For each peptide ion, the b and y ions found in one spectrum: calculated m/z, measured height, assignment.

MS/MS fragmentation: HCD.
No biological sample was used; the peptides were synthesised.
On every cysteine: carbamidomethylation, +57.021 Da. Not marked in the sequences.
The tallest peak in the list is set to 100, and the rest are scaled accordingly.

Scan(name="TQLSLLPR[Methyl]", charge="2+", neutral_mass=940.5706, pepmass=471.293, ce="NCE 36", peak_mz=[189.135, 230.114, 286.187, 343.198, 399.271, 512.355, 599.388, 712.472, 840.530], ab=[10, 75, 23, 4, 16, 21, 82, 100, 1], ion=["y1", "b2", "y2", "b3", "y3", "y4", "y5", "y6", "y7"])

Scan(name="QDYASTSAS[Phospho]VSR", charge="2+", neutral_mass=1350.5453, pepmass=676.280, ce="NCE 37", peak_mz=[175.119, 244.093, 262.151, 361.219, 407.156, 874.367, 1108.467], ab=[58, 100, 26, 15, 53, 23, 16], ion=["y1", "b2", "y2", "y3", "b3", "y8", "y10"])

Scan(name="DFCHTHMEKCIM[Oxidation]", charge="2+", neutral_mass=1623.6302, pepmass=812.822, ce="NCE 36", peak_mz=[166.053, 263.103, 279.137, 423.133, 439.168, 529.695, 560.192, 567.263, 593.742, 601.759, 661.240, 673.757, 730.299, 798.299, 929.339, 964.405, 1058.382, 1186.477], ab=[100, 20, 53, 21, 20, 13, 27, 16, 33, 18, 31, 62, 14, 25, 16, 24, 30, 14], ion=["y1", "b2", "y2", "b3", "y3", "b8^2", "b4", "y4", "b9^2", "y9^2", "b5", "b10^2", "b11^2", "b6", "b7", "y7", "b8", "b9"])

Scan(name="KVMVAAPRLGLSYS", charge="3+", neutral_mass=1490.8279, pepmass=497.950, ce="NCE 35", peak_mz=[106.050, 228.171, 269.113, 356.145, 359.211, 427.257, 458.280, 512.310, 529.317, 568.852, 600.354, 612.368, 693.900, 892.489, 1034.563, 1223.729], ab=[100, 18, 20, 3, 14, 3, 13, 11, 13, 18, 6, 44, 3, 4, 1, 6], ion=["y1", "b2", "y2", "y3", "b3", "b8^2", "b4", "b10^2", "b5", "b11^2", "b6", "b12^2", "b13^2", "y8", "y10", "b12"])

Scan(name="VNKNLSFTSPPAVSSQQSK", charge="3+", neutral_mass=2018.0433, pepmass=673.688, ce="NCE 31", peak_mz=[147.113, 234.145, 342.214, 362.203, 452.748, 456.257, 466.246, 490.262, 514.772, 569.341, 577.294, 656.373, 664.326, 763.394, 803.441, 834.432, 904.489, 931.484, 991.521, 1028.537, 1115.569], ab=[4, 3, 3, 2, 2, 2, 17, 2, 100, 3, 4, 8, 16, 9, 4, 8, 3, 44, 11, 25, 5], ion=["y1", "y2", "b3", "y3", "b8^2", "b4", "y9^2", "y4", "y10^2", "b5", "y5", "b6", "y6", "y7", "b7", "y8", "b8", "y9", "b9", "y10", "y11"])

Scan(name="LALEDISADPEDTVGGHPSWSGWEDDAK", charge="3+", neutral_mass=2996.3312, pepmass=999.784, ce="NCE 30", peak_mz=[147.113, 185.128, 218.150, 298.213, 333.177, 427.255, 448.204, 542.282, 577.246, 655.366, 764.826, 820.347, 864.884, 907.379, 922.398, 928.462, 986.919, 1035.445, 1092.959, 1093.458, 1128.477, 1171.993, 1228.536, 1277.543, 1286.049, 1350.570, 1528.645], ab=[3, 27, 13, 16, 8, 7, 7, 26, 4, 7, 3, 6, 9, 3, 9, 2, 3, 100, 14, 26, 18, 50, 13, 39, 12, 6, 10], ion=["y1", "b2", "y2", "b3", "y3", "b4", "y4", "b5", "y5", "b6", "y14^2", "y7", "y16^2", "y8", "y17^2", "b9", "y18^2", "y19^2", "y20^2", "y9", "y21^2", "y22^2", "y23^2", "y11", "y24^2", "y25^2", "y14"])

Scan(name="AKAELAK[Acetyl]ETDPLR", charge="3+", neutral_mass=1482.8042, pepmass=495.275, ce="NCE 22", peak_mz=[175.119, 193.132, 200.139, 250.645, 271.176, 288.203, 292.674, 301.169, 365.690, 377.727, 385.256, 400.219, 442.248, 450.743, 486.261, 492.772, 500.283, 513.303, 542.803, 550.285, 584.340, 601.330, 642.843, 706.891, 730.373, 754.446, 883.488, 900.479, 971.516, 1099.563], ab=[6, 9, 12, 3, 2, 2, 2, 17, 3, 51, 75, 12, 31, 37, 19, 22, 49, 27, 9, 19, 36, 100, 4, 1, 82, 31, 18, 9, 1, 2], ion=["y1", "y3^2", "b2", "y4^2", "b3", "y2", "b6^2", "y5^2", "y6^2", "b7^2", "y3", "b4", "b8^2", "y7^2", "y8^2", "b9^2", "y4", "b5", "y9^2", "b10^2", "b6", "y5", "y11^2", "y12^2", "y6", "b7", "b8", "y7", "y8", "b10"])

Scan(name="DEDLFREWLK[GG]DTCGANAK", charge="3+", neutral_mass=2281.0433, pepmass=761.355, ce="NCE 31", peak_mz=[147.113, 218.150, 245.077, 332.193, 360.104, 403.230, 460.251, 473.188, 539.751, 596.293, 602.785, 620.282, 689.333, 721.330, 723.854, 776.357, 831.904, 836.357, 905.439, 961.981, 1019.494, 1078.495, 1091.479, 1191.579, 1204.563], ab=[16, 12, 48, 14, 82, 4, 31, 12, 32, 18, 3, 43, 4, 59, 7, 11, 25, 100, 71, 23, 48, 46, 44, 11, 44], ion=["y1", "y2", "b2", "y3", "b3", "y4", "y5", "b4", "y9^2", "y10^2", "b9^2", "y6", "y11^2", "y7", "b10^2", "b6", "y13^2", "y8", "y14^2", "y15^2", "y16^2", "y9", "b8", "y10", "b9"])

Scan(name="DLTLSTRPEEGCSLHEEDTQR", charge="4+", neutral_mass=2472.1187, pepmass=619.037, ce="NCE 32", peak_mz=[175.119, 229.118, 303.178, 330.166, 404.225, 457.702, 514.244, 519.252, 557.760, 648.295, 648.622, 666.286, 677.633, 715.327, 749.010, 777.337, 843.855, 914.396, 921.905, 1015.945, 1027.480], ab=[26, 47, 6, 17, 37, 56, 10, 14, 9, 27, 10, 9, 100, 54, 99, 57, 13, 36, 10, 10, 9], ion=["y1", "b2", "y2", "b3", "y3", "y7^2", "y8^2", "y4", "y9^2", "y5", "y16^3", "y11^2", "y17^3", "y18^3", "y19^3", "y6", "y14^2", "y7", "y15^2", "y17^2", "y8"])

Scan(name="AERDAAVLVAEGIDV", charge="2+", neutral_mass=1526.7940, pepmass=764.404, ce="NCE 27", peak_mz=[118.086, 201.087, 233.113, 346.197, 357.182, 403.219, 413.725, 463.259, 498.777, 532.261, 543.252, 563.299, 591.809, 603.298, 614.289, 648.351, 702.367, 705.865, 713.358, 815.451, 826.442, 925.510, 996.547, 1125.590, 1182.611, 1295.695, 1410.722], ab=[3, 10, 33, 8, 6, 9, 23, 48, 37, 13, 5, 22, 35, 23, 8, 5, 5, 4, 42, 6, 52, 100, 50, 32, 60, 10, 2], ion=["y1", "b2", "y2", "y3", "b7^2", "y4", "b8^2", "b9^2", "b10^2", "y5", "b5", "b11^2", "b12^2", "y6", "b6", "b13^2", "y7", "b14^2", "b7", "y8", "b8", "b9", "b10", "b11", "b12", "b13", "b14"])

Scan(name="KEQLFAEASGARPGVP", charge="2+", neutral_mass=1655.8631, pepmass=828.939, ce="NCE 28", peak_mz=[116.071, 258.145, 369.213, 386.203, 499.287, 525.314, 644.836, 646.356, 653.373, 700.370, 717.393, 740.405, 771.407, 811.442, 846.436, 917.473, 940.485, 1004.505, 1011.522, 1158.590, 1271.674, 1288.664, 1399.733], ab=[15, 15, 10, 19, 33, 8, 6, 29, 23, 10, 27, 33, 100, 67, 19, 12, 46, 10, 90, 77, 23, 10, 12], ion=["y1", "b2", "y4", "b3", "b4", "y5", "b12^2", "b5", "y7", "y14^2", "b6", "y8", "b15^2", "y9", "b7", "b8", "y10", "b9", "y11", "y12", "y13", "b12", "y14"])

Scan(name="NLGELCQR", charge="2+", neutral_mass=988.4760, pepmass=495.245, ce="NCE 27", peak_mz=[175.119, 228.134, 285.156, 303.178, 414.198, 438.224, 463.208, 576.292, 705.335, 762.356, 875.440], ab=[4, 23, 3, 3, 2, 5, 9, 16, 11, 100, 3], ion=["y1", "b2", "b3", "y2", "b4", "y7^2", "y3", "y4", "y5", "y6", "y7"])

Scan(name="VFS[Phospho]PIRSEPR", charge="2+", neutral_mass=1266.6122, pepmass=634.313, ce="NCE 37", peak_mz=[175.119, 247.144, 272.172, 401.214, 427.746, 488.246, 854.484, 996.455], ab=[22, 2, 100, 2, 17, 6, 3, 1], ion=["y1", "b2", "y2", "y3", "y7^2", "y4", "y7", "b8"])